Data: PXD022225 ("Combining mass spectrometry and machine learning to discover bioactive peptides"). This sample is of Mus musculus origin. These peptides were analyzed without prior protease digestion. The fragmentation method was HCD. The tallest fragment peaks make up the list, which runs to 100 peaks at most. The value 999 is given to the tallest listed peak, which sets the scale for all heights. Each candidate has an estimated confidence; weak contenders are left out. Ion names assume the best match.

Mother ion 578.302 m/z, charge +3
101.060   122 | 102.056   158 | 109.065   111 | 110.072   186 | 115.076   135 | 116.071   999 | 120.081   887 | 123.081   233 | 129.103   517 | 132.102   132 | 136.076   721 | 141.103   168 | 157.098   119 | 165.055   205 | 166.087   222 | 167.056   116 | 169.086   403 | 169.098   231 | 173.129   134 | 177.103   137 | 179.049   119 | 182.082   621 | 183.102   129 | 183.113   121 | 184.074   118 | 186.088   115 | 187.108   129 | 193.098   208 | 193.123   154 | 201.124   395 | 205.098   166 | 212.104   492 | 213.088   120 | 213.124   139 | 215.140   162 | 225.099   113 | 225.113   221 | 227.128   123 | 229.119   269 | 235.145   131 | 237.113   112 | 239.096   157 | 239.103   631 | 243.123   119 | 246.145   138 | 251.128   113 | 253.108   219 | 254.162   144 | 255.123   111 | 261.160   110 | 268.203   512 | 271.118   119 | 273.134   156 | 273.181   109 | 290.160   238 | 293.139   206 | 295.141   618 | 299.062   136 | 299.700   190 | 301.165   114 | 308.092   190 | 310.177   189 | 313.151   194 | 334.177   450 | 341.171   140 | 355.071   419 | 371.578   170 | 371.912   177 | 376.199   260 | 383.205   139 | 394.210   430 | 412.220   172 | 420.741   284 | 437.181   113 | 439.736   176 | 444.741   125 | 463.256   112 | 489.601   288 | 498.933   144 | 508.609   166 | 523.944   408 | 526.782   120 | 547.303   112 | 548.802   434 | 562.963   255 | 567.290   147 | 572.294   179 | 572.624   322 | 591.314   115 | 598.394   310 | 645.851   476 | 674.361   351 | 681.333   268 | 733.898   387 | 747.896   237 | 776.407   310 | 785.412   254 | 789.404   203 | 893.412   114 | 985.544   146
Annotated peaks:
y1+ 182.08
y2+ 239.10
y7++ 420.74
y9++ 526.78
b2+ 254.16
b3+ 383.21
b5+ 567.29
b6+ 681.33
b6++ 341.17
b8+ 893.41
b11++ 645.85
b12++ 674.36
b13++ 747.90
b14++ 776.41
y6-NH3++ 334.18
b3-H2O++ 183.10
p-H2O+++ 572.29
p-NH3+++ 572.62
immonium E 102.06
immonium F 120.08
immonium Y 136.08
Peptide matches:
- PREPSNPDRLKGFGY, probability 0.99
PTMs: none | Formula: C77H117N23O23 | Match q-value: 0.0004 | Source protein: Eukaryotic translation initiation factor 4B (Eif4b, Q8BGD9) | Taxon: Mus musculus | Observed mass: 1731.884 Da